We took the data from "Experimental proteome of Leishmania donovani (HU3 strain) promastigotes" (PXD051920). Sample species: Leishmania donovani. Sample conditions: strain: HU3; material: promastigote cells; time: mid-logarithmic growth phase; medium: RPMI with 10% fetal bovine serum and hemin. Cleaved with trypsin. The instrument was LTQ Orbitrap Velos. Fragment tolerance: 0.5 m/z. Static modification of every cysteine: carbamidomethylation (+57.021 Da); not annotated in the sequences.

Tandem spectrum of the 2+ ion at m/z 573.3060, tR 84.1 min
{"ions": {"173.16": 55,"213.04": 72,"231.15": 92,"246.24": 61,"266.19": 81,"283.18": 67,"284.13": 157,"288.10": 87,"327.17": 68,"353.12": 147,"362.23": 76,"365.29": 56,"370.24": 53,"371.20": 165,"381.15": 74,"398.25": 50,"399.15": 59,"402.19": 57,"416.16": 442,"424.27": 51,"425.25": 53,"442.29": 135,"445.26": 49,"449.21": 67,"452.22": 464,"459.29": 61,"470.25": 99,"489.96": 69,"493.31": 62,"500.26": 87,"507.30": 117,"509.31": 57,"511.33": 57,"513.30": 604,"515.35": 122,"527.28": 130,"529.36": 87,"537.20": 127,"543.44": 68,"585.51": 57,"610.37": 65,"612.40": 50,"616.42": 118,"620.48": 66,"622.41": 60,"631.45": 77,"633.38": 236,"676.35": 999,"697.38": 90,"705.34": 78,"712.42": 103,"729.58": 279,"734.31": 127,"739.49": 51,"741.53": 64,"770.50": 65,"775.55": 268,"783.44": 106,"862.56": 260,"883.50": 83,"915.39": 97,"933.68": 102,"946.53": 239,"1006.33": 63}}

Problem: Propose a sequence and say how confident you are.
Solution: DPASVYPGIAR (confidence 0.99)

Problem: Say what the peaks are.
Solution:
213.04	b2+
246.24	y2+
266.19	b3-H2O+
284.13	b3+
353.12	b4-H2O+
371.20	b4+
398.25	y4-H2O+
416.16	y4+
442.29	a5+
452.22	b5-H2O+
470.25	b5+
513.30	y5+
633.38	b6+
676.35	y6+
712.42	b7-H2O+
775.55	y7+
862.56	y8+
933.68	y9+

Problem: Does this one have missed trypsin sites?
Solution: No, none.

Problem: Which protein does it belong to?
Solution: very-long-chain (3R)-3-hydroxyacyl-CoA dehydratase (CGC20_24465, A0A3S5H5H0), residues 35 to 45.